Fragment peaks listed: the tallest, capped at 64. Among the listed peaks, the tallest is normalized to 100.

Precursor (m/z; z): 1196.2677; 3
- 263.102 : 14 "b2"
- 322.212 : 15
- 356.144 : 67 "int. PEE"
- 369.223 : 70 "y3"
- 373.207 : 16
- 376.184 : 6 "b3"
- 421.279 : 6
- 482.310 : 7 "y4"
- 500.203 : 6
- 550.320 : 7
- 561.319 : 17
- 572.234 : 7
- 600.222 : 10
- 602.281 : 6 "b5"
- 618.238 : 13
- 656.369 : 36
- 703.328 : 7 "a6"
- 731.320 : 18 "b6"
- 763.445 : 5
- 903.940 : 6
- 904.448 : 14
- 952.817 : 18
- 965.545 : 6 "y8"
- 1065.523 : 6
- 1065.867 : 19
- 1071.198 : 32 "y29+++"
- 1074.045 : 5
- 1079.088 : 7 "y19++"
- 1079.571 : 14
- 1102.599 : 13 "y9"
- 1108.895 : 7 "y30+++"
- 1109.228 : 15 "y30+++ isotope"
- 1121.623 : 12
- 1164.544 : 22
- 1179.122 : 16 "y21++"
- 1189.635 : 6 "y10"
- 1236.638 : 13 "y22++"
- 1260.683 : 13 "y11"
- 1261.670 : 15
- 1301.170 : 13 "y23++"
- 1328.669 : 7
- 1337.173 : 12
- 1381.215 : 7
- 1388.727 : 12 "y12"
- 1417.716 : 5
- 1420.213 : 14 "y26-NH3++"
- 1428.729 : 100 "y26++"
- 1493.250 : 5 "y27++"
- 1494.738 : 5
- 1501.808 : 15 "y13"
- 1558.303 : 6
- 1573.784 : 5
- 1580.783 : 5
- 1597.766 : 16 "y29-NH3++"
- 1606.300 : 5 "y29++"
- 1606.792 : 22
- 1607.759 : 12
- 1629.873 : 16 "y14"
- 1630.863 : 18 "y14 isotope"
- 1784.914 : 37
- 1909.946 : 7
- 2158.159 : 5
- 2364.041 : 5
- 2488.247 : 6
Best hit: FDLPEEPSAEDSINNSLVQLQASHQQQVLPPR
Estimated probability: 99%
Formula: C155H244N44O54
Theoretical neutral mass: 3585.7700 Da
Error: +3.2 ppm
Cleavages seen: 17 of 31
Measured neutral mass: 3585.781 Da
Order not fixed by the main ion series: F1-D2, P4-E5, P7-A9, S12-I13, N14-V18, Q25-V28, P30-R32

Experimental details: Species sampled: Homo sapiens. Experimental condition: strain: K562; treatment: none (nuclear proteome); extract: nuclear extract, FASP digest; method: label-free, SAX fractionation; fraction: SAX pH 3. Enzymatic digestion was performed using trypsin. The spectra were recorded with HCD fragmentation.